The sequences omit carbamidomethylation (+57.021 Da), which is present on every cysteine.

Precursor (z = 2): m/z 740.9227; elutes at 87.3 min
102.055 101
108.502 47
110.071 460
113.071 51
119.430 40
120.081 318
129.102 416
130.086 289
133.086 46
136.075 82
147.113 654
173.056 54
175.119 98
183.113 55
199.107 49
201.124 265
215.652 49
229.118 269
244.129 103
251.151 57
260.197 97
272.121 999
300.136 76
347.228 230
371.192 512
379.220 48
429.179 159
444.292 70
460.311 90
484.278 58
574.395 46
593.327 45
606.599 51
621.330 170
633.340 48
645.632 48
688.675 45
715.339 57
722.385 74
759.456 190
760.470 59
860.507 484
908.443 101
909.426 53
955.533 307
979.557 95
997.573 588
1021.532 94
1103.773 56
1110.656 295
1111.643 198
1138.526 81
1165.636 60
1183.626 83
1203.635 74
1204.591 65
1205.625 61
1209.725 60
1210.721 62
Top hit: DGVVIHTGEILSLK (near certain, 99%)
PTMs: none
Error: +0.8 ppm
Backbone bonds with an ion: 11 of 13
Organism: Helicobacter pylori
Neutral mass: 1479.831 Da
Order taken from the database: D1-G2, G8-E9
Assignments:
102.055 101 imm. E
108.502 47 ?
110.071 460 imm. H
113.071 51 ?
119.430 40 ?
120.081 318 ?
129.102 416 y1-H2O
130.086 289 y1-NH3
133.086 46 ?
136.075 82 ?
147.113 654 y1
173.056 54 b2
175.119 98 ?
183.113 55 internal LS-H2O
199.107 49 ?
201.124 265 internal LS
215.652 49 ?
229.118 269 ?
244.129 103 a3
251.151 57 internal IH
260.197 97 y2
272.121 999 b3
300.136 76 ?
347.228 230 y3
371.192 512 b4
379.220 48 ?
429.179 159 ?
444.292 70 ?
460.311 90 y4
484.278 58 b5
574.395 46 ?
593.327 45 ?
606.599 51 ?
621.330 170 b6
633.340 48 ?
645.632 48 ?
688.675 45 ?
715.339 57 ?
722.385 74 b7
759.456 190 y7
760.470 59 ?
860.507 484 y8
908.443 101 b9
909.426 53 ?
955.533 307 ?
979.557 95 y9-H2O
997.573 588 y9
1021.532 94 b10
1103.773 56 ?
1110.656 295 y10
1111.643 198 ?
1138.526 81 ?
1165.636 60 ?
1183.626 83 ?
1203.635 74 b12-H2O
1204.591 65 ?
1205.625 61 ?
1209.725 60 y11
1210.721 62 y11 isotope

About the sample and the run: Sample details: organism: Helicobacter pylori. The protease here was trypsin.